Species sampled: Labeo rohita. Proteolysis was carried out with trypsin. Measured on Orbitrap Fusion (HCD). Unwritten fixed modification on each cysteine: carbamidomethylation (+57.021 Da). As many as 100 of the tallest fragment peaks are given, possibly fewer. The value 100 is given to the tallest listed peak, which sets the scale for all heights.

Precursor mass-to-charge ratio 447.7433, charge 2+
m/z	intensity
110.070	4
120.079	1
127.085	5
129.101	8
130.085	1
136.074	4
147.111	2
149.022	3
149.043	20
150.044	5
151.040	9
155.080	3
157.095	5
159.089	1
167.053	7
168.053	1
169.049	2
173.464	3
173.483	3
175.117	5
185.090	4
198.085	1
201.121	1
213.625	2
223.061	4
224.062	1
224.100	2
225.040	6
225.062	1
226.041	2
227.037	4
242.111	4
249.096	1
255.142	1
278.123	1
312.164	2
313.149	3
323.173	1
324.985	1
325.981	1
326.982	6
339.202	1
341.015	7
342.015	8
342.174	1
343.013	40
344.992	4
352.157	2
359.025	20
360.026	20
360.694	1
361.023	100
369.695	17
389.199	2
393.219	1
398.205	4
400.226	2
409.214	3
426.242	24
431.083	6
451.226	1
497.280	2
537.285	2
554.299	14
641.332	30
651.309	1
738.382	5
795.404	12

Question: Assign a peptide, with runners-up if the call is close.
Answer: VGPSGAPGPR
Confidence in the match: confident, 99%

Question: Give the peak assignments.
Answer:
129.101 → a2
157.095 → b2
175.117 → y1
224.100 → int GPS-H2O
242.111 → int GPS
255.142 → y2-NH3
312.164 → y3-NH3
313.149 → int PSGA
360.694 → y8-H2O(2+)
369.695 → y8(2+)
389.199 → y9-H2O(2+)
409.214 → y4-NH3
426.242 → y4
451.226 → b6-H2O
497.280 → y5
554.299 → y6
641.332 → y7
738.382 → y8
795.404 → y9

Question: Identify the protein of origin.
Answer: Collagen alpha-2(I) chain (H4Q32_006144, A0ABQ8LQA5), residues 892 to 901; number of other genes with the same peptide: 2.

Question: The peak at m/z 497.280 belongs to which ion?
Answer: m/z 497.280 is y5: the last 5 residues (APGPR), charge 1+.

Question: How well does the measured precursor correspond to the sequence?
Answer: Theoretical m/z 447.7432; mass error +0.1 ppm.